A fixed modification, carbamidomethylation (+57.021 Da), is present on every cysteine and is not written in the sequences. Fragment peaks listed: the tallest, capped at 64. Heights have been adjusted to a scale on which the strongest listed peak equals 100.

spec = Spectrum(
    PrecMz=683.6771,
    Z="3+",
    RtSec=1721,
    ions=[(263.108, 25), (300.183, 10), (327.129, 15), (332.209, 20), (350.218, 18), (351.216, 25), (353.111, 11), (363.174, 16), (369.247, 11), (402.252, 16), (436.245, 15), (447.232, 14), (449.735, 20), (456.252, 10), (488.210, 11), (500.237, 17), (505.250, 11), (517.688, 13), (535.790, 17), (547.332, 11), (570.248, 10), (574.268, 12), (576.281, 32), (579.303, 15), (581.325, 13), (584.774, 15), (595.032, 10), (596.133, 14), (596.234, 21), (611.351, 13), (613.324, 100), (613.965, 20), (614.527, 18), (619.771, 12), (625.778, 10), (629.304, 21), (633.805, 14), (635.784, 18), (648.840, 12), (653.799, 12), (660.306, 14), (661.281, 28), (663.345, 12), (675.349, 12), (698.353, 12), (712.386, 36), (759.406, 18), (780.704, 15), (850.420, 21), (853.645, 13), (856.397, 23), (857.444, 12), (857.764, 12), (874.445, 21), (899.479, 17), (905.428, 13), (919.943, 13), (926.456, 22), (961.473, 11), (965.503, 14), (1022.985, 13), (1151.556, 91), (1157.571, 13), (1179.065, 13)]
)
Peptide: IVHPQHWPEDLDYSGKK
Certainty: 60%
Could also be: -
Precursor neutral mass: 2048.009 Da
Matched peaks:
1151.56,y10
712.39,b6
576.28,y10 2+
332.21,b3-H2O
449.74,b7 2+
350.22,b3
500.24,internal-HPQH
363.17,internal-HPQ

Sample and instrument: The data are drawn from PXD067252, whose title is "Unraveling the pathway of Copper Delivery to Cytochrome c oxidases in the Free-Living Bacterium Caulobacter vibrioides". The analysed material came from Caulobacter vibrioides NA1000. Conditions of this sample: strain: NA1000; material: whole cells. Enzymatic digestion was performed using trypsin. Acquisition instrument: timsTOF Pro.